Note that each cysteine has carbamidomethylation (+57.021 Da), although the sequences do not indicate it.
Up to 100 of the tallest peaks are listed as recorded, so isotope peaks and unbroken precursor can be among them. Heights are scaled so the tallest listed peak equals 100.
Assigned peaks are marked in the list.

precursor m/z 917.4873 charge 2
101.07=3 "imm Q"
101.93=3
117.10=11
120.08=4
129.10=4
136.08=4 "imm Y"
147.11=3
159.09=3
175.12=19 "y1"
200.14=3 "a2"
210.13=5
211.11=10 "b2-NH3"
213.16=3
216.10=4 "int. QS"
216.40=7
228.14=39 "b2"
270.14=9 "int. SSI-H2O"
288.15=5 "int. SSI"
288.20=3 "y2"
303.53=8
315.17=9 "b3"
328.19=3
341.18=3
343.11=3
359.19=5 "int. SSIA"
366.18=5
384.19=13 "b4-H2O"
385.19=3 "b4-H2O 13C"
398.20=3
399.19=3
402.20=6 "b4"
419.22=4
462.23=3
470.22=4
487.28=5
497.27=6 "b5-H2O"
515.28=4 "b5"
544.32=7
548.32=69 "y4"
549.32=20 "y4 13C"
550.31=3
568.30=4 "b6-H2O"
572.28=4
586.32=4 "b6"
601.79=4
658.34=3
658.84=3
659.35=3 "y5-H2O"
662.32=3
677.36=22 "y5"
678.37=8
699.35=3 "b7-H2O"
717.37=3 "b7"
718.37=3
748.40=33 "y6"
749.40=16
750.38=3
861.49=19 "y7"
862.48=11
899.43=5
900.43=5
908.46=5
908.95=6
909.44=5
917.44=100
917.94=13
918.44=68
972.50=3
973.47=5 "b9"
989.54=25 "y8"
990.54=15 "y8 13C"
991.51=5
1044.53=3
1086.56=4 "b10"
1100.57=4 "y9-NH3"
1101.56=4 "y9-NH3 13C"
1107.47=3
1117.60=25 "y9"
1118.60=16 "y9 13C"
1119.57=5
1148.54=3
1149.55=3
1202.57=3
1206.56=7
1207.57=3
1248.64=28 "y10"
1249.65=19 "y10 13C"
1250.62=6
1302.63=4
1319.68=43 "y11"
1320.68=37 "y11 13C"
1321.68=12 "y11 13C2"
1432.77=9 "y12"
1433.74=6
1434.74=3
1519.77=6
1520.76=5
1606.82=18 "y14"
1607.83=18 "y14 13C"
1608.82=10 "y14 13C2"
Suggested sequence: VQSSIAMQQIAEPYIR - 99%
Chemical formula: C80H132N22O25S | Bonds covered: 13 of 15 | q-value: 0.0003 | Observed mass: 1832.960 Da | Residues whose order the peaks leave open: V1-Q2, P13-Y14

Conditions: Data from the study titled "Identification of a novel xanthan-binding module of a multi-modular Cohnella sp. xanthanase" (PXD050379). Taxon: Cohnella sp. Recorded for this sample: strain: 56 VKM B-36720; genome: JAZDQE000000000; material: culture supernatant (secretome); extract: in-gel tryptic digest. The digesting enzyme was trypsin. Instrument: Q Exactive HF (fragmentation by HCD).